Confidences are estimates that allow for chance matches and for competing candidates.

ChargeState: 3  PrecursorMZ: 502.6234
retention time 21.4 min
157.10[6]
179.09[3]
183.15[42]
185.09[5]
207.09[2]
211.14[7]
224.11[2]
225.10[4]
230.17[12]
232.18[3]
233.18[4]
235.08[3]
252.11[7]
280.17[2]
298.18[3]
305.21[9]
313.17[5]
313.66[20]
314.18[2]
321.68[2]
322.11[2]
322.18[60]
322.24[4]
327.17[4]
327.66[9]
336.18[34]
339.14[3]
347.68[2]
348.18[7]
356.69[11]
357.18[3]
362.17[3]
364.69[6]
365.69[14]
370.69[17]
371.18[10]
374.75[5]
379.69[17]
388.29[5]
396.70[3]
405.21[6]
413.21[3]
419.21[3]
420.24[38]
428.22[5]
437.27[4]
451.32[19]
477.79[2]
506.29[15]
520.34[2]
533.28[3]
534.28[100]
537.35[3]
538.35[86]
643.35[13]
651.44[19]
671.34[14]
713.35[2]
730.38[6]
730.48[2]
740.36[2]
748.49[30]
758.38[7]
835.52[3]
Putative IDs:
1) [TMTpro]-HDGGSPSIK[TMTpro] [low]
2) [TMTpro]-HDGGSPISK[TMTpro] [very low]
Explained peaks (first sequence): y1 at 451.32, y3 at 651.44, y4 at 748.49, y4^2+ at 374.75, y5 at 835.52, b4 at 671.34, b4^2+ at 336.18, b5 at 758.38, b5^2+ at 379.69, b6^2+ at 428.22, y4-18 at 730.48, b4-18^2+ at 327.17, b5-18 at 740.36, b5-18^2+ at 370.69, b6-18^2+ at 419.21, a4 at 643.35, a5 at 730.38, internal PSI-18 at 280.17, internal PSI at 298.18, cleaved tag at 305.21

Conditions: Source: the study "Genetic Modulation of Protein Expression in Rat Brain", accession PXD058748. Source species: Rattus norvegicus. Conditions of this sample: material: whole brain. Digestion of the proteins employed trypsin. Precursors were fragmented using HCD; instrument: Orbitrap Fusion.